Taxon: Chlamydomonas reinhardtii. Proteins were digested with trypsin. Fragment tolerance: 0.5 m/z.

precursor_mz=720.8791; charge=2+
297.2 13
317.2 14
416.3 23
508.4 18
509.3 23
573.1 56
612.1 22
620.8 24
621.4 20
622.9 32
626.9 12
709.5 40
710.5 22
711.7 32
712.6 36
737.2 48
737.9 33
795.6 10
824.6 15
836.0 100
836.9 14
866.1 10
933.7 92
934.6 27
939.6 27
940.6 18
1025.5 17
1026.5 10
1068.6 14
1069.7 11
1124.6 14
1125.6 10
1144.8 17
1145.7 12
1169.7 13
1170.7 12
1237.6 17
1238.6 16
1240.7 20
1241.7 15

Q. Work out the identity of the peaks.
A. 317.2 (y3 +LGK); 416.3 (y4 +V); 709.5 (y7 +PPV); 824.6 (y8 +D); 939.6 (y9 +D); 1068.6 (y10 +E); 1169.7 (y11 +T); 1240.7 (y12 +A); 620.8 (y12^2); 1025.5 (b10); 1124.6 (b11 +V); 1237.6 (b12 +L); 711.7 (precursor-H2O^2); 710.5 (y7+i); 940.6 (y9+i); 1026.5 (b10+i); 1069.7 (y10+i); 1125.6 (b11+i); 1170.7 (y11+i); 1238.6 (b12+i); 1241.7 (y12+i)

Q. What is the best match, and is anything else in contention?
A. TVATEDDPPVVLGK [secure, 99%]

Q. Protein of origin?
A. Snurportin-1 (CHLRE_16g666000v5, A0A2K3CTV5), residues 488 to 501.

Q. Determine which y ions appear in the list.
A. y3, y4, y7, y8, y9, y10, y11 and y12.

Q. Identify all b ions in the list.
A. b10, b11 and b12.